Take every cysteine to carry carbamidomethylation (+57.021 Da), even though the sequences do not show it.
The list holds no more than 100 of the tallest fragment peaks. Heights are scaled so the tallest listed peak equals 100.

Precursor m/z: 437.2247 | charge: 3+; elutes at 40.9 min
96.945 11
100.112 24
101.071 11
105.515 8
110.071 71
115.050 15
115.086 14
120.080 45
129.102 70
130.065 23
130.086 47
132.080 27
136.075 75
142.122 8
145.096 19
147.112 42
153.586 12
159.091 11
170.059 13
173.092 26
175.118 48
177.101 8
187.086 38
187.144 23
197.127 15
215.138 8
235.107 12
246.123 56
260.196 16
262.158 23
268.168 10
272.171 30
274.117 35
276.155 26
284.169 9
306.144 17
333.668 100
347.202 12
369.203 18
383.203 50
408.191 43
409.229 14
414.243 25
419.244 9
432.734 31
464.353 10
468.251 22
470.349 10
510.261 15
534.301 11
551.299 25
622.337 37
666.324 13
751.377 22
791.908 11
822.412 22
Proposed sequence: SWLTAEAAAHPR (prob. 0.98)
Formula: C58H88N18O17; Explained intensity: 29%; Bond coverage: 8 of 11; Taxon: Nitrospira moscoviensis; Precursor neutral mass: 1308.652 Da
Matched peaks: 110.071 -> imm H, 159.091 -> imm W, 175.118 -> y1, 246.123 -> a2, 272.171 -> y2, 274.117 -> b2, 276.155 -> y5^2+, 409.229 -> y3, 510.261 -> y10-17^2+, 551.299 -> y5, 622.337 -> y6, 751.377 -> y7, 822.412 -> y8

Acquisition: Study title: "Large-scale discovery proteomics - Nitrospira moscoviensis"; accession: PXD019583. Species sampled: Nitrospira moscoviensis. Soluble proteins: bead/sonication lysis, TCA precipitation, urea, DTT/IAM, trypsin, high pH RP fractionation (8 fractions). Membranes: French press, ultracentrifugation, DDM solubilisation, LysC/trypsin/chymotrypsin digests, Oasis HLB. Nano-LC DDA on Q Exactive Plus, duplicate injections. The sample: run type: fraction series; strain: M-1; genome: NZ_CP011801.1; material: cells; medium: NOB mineral salts medium with nitrite; setting: membrane bioreactor, steady state; extract: soluble protein fraction, high pH reversed-phase fractionated; fraction: high pH fraction 5. Digestion: trypsin.